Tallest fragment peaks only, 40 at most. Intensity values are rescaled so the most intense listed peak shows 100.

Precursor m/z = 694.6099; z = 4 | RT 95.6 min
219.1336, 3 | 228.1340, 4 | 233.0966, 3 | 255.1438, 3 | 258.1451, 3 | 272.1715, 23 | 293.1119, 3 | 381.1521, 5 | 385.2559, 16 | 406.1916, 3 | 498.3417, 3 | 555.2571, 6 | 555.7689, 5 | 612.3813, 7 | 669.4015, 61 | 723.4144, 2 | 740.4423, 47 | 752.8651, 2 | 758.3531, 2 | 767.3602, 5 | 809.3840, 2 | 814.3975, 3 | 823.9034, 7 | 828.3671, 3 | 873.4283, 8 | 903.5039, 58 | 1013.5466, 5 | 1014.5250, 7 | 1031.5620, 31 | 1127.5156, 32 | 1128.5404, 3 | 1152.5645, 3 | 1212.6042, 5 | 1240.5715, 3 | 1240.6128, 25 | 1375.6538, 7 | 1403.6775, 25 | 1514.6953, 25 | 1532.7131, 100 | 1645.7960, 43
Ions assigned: {"y2": 272.1715, "y3": 385.2559, "y4": 498.3417, "y5": 612.3813, "y6": 669.4015, "y7": 740.4423, "y8": 903.5039, "y9": 1031.5620, "b3": 381.1521, "b7": 828.3671, "b10": 1127.5156, "b11": 1240.6128, "b12": 1403.6775, "b13": 1532.7131, "b14": 1645.7960, "y2-NH3": 255.1438, "y7-NH3": 723.4144, "y9-NH3": 1014.5250, "b10-H2O++": 555.2571, "b13-H2O": 1514.6953, "b13-NH3++": 758.3531, "b14-H2O++": 814.3975, "a11": 1212.6042, "int(VQ)": 228.1340, "int(YE)": 293.1119}
Leading candidate: ENHPVNHLADLYELVQYAGNIIPR [99%]
Mods: none
Chemical formula: C125H191N35O37
Calculated monoisotopic mass: 2774.4140 Da
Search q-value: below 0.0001
Protein match: Vacuolar protein sorting-associated protein 35 (SMACR_01064, A0A8S8ZM29)
Measured neutral mass: 2774.410 Da

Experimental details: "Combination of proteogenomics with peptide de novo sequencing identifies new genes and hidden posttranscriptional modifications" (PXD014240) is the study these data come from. The sample was taken from Sordaria macrospora. The protease used was trypsin.